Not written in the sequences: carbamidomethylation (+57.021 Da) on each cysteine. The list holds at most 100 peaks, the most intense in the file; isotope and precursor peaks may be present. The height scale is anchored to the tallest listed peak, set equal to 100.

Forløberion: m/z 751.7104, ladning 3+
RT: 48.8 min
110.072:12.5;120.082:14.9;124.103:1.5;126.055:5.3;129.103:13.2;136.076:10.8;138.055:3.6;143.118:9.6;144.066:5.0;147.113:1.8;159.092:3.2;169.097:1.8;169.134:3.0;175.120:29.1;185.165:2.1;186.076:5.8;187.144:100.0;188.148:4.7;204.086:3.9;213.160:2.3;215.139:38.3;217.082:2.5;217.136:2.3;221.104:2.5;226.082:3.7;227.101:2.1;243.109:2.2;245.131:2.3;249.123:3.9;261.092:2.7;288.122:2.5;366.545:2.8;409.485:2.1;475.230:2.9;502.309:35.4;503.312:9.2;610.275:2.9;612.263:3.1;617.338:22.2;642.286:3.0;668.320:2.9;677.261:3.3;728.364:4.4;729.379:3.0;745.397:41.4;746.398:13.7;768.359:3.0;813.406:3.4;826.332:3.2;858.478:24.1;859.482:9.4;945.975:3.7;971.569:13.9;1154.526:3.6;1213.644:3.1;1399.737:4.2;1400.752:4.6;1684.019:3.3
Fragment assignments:
mz,ion
187.144,a2
745.397,y6
215.139,b2
502.309,y4
175.120,y1
858.478,y7
617.338,y5
971.569,y8
746.398,y6 isotope
110.072,imm(H)
859.482,y7 isotope
503.312,y4 isotope
188.148,a2 isotope
1400.752,y11 isotope
728.364,y6-NH3
1399.737,y11
945.975,y15-NH3^2+
1154.526,b9
159.092,imm(W)
1213.644,y10
475.230,b4
261.092,internal ME
245.131,internal LM
217.136,internal LM-CO
243.109,internal NQ
Rank 1: TLMENQHWNQLIQDAQKR
ID confidence: 99%
Modified residues: none; Chemical formula: C96H153N31O30S; Calculated mass: 2252.1120 Da; Intensity explained: 74%; Backbone bonds with an ion: 11 of 17; Order taken from the database: T1-L2, M3-E4, N5-H7, A15-K17

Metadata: The sample originates from Homo sapiens. Proteolytic enzyme: trypsin. Acquired with HCD fragmentation.